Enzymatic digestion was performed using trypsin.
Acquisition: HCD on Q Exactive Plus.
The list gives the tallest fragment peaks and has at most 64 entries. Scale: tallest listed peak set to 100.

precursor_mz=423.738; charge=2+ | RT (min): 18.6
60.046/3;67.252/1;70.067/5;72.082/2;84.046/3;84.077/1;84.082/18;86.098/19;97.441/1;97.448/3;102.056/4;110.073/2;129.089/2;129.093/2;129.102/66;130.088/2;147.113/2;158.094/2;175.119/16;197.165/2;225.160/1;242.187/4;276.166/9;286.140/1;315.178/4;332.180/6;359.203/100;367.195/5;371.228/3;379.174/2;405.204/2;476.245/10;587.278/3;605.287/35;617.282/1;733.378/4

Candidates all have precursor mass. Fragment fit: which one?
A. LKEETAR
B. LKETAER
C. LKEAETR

C.

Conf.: almost certain
Peak identities:
m/z 175.119: y(1)+
m/z 276.166: y(2)+
m/z 405.204: y(3)+
m/z 476.245: y(4)+
m/z 605.287: y(5)+
m/z 733.378: y(6)+
m/z 367.195: y(6)++
m/z 242.187: b(2)+
m/z 371.228: b(3)+
m/z 158.094: y(1)-NH3+
m/z 587.278: y(5)-H2O+
m/z 225.160: b(2)-NH3+
m/z 86.098: immonium L/I
m/z 102.056: immonium E